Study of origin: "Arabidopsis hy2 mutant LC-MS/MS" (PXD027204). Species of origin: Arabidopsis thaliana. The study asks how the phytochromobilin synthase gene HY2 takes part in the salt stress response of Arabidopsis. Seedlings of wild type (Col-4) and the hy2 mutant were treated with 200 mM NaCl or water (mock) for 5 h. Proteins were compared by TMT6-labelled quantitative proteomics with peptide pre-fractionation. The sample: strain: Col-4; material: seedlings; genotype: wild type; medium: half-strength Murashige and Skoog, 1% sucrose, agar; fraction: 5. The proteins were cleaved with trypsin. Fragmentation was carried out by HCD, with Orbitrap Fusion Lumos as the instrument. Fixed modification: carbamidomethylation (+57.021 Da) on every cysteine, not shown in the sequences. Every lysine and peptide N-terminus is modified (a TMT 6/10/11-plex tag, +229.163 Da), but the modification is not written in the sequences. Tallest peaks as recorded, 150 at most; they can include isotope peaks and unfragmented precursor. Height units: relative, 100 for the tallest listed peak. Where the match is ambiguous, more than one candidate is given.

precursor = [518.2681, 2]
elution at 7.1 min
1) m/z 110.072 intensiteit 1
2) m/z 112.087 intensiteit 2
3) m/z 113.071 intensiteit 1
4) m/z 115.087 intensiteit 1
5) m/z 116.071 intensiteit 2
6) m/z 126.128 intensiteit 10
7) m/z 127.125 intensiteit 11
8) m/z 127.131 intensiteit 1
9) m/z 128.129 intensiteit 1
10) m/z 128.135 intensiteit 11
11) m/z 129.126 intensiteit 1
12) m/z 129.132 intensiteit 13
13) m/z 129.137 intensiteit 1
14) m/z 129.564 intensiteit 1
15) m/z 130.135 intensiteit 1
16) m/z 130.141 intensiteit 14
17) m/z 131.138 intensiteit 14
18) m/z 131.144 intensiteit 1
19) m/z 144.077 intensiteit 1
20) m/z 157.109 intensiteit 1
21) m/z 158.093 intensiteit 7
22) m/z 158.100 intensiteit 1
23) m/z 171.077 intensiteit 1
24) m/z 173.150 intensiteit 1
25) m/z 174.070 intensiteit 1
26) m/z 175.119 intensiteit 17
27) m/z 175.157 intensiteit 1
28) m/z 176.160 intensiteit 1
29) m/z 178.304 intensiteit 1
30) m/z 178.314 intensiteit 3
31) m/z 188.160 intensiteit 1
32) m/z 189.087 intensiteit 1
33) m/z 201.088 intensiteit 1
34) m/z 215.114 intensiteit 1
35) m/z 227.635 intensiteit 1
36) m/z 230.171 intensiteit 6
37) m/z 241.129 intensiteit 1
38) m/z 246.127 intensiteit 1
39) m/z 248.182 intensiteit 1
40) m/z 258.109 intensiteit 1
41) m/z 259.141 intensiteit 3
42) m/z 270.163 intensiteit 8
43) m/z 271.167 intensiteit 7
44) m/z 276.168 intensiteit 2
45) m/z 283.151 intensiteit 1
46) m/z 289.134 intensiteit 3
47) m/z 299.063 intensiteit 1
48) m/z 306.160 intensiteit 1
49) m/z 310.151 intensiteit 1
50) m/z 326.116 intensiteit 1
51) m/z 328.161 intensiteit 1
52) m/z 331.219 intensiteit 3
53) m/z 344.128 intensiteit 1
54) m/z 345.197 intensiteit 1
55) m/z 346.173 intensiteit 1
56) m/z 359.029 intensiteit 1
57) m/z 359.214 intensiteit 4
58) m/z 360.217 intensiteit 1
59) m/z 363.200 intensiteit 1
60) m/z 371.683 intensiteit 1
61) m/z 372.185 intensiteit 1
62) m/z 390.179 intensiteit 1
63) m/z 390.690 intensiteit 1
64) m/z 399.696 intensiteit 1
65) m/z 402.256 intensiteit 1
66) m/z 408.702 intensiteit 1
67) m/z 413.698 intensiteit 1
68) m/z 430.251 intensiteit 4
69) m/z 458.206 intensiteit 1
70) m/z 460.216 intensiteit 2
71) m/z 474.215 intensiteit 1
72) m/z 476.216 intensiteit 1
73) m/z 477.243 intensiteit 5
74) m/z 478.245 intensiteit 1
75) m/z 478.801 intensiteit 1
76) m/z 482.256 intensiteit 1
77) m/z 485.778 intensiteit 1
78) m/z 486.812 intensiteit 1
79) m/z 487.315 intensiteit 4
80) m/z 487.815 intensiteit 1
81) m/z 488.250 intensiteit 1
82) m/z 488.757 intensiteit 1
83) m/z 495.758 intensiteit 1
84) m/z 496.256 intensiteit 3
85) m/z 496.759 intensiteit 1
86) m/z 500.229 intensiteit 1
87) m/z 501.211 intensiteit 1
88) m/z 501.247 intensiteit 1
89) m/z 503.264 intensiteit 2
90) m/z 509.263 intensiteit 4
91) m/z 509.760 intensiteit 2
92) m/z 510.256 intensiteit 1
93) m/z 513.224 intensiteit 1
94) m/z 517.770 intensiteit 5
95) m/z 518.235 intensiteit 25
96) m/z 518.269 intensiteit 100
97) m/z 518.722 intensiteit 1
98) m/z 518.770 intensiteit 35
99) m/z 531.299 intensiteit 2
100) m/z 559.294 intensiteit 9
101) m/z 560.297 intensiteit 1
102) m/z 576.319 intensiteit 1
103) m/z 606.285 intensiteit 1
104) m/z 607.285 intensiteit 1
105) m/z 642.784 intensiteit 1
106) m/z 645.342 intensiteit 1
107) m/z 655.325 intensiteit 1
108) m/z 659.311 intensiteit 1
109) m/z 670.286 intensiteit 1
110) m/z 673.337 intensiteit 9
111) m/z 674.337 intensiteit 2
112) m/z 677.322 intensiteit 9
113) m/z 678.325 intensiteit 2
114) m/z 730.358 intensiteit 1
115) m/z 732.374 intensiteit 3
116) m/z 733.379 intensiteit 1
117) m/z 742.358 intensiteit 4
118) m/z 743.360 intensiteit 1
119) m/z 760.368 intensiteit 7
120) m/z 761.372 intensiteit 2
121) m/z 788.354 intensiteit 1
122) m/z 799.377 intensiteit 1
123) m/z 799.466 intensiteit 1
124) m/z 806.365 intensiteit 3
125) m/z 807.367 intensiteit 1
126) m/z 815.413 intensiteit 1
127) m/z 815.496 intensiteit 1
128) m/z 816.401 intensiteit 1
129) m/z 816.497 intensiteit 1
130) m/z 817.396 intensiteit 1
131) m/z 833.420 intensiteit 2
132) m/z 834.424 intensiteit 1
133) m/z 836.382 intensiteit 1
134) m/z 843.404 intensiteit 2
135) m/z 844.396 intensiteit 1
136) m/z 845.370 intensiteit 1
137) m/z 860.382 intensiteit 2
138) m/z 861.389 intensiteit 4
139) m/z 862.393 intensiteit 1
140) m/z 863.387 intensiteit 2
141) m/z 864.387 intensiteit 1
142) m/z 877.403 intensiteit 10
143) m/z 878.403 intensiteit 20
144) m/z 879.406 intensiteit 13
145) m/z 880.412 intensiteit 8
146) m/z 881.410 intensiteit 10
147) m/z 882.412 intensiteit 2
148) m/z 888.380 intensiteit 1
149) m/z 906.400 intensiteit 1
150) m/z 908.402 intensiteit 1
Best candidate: EAENSTR, probability 0.99
Modifications: only the fixed ones; Matched intensity: 65%; Bonds covered: 6 of 6; Neutral mass: 1034.522 Da; Residues whose order the peaks leave open: none
Assignments: 112.087 immonium R-NH3, 126.128 reporter ion, 127.125 reporter ion, 127.131 reporter ion, 128.129 reporter ion, 128.135 reporter ion, 129.126 reporter ion, 129.132 reporter ion, 129.137 reporter ion, 130.135 reporter ion, 130.141 reporter ion, 131.138 reporter ion, 131.144 reporter ion, 157.109 y1-H2O, 158.093 y1-NH3, 171.077 internal ST-H2O, 175.119 y1, 189.087 internal ST, 201.088 internal AE, 230.171 intact tag, 259.141 y2-NH3, 276.168 y2, 331.219 a1, 346.173 y3-NH3, 359.214 b1, 360.217 b1 isotope, 363.200 y3, 402.256 a2, 430.251 b2, 460.216 y4-NH3, 477.243 y4, 478.245 y4 isotope, 509.263 parent-H2O²⁺, 509.760 parent-H2O²⁺ isotope, 518.269 parent²⁺, 518.770 parent²⁺ isotope, 531.299 a3, 559.294 b3, 560.297 b3 isotope, 606.285 y5, 607.285 y5 isotope, 645.342 a4, 655.325 b4-H2O, 659.311 y6-H2O, 673.337 b4, 674.337 b4 isotope, 677.322 y6, 678.325 y6 isotope, 732.374 a5, 733.379 a5 isotope, 742.358 b5-H2O, 743.360 b5-H2O isotope, 760.368 b5, 761.372 b5 isotope, 843.404 b6-H2O, 844.396 b6-NH3